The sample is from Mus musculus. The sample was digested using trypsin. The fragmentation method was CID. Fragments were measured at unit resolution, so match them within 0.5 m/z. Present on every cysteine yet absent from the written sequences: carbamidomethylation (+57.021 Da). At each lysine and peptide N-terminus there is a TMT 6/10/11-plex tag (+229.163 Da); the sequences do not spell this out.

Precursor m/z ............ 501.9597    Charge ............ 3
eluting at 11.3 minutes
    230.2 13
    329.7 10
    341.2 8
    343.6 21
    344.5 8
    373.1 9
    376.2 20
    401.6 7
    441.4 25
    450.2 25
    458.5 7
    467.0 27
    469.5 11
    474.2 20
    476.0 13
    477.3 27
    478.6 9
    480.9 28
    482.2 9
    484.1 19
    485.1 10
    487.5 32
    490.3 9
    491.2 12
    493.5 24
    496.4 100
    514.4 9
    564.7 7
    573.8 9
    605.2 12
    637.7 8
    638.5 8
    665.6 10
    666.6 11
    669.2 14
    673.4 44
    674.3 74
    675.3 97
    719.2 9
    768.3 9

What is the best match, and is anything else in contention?
GRNEVNQTK - 99%

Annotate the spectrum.
y_2 477.3 | b_6^2 450.2 | b_4^2 343.6 | y_6^2 474.2 | y_1 376.2 | y_3 605.2 | y_4 719.2 | b_7^2 514.4 | b_8^2 564.7

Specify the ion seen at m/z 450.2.
m/z 450.2 is due to b_6^2, that is, the first 6 residues (GRNEVN), charge 2+.